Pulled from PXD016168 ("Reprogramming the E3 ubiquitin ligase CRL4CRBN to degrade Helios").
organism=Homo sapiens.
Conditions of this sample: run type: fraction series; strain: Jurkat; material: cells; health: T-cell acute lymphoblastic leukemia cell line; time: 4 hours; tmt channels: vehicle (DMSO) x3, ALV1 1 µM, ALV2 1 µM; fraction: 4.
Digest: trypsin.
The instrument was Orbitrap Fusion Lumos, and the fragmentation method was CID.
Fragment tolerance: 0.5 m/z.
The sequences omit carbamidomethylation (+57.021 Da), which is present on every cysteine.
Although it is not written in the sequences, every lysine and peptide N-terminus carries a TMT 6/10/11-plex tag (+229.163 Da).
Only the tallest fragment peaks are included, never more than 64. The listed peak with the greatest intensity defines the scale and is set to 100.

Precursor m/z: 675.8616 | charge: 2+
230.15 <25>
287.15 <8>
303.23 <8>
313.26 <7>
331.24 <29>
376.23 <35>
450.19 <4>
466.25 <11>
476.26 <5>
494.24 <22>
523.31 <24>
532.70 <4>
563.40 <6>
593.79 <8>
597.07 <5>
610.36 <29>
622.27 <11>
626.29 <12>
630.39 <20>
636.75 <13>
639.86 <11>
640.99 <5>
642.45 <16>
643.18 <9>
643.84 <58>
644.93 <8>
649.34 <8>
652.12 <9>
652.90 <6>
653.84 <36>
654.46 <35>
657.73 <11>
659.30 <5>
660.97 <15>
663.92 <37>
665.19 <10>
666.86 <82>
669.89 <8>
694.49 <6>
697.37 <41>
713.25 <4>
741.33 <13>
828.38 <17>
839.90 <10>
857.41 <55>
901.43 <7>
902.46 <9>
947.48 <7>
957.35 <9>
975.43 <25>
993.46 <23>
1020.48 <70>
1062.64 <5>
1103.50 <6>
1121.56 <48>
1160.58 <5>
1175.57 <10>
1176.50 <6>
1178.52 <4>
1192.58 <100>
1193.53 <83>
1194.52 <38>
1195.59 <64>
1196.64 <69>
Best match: TYCSSFK
Posterior probability: 0.99
Formula: C55[13C]8H97N11[15N]2O17S
Monoisotopic mass: 1349.7055 Da
Explained intensity: 38%
Bonds covered: 6 of 6
From protein: Transcription factor IIIB 50 kDa subunit (BRF2, Q9HAW0)
Protein positions: 175-181
Order not fixed by the main ion series: none
Fragment matches: 303.23: a1+, 331.24: b1+, 376.23: y1+, 466.25: a2+, 476.26: b2-H2O+, 494.24: b2+, 523.31: y2+, 610.36: y3+, 626.29: a3+, 654.46: b3+, 666.86: p-H2O++, 697.37: y4+, 713.25: a4+, 741.33: b4+, 828.38: b5+, 857.41: y5+, 947.48: a6+, 957.35: b6-H2O+, 975.43: b6+, 1020.48: y6+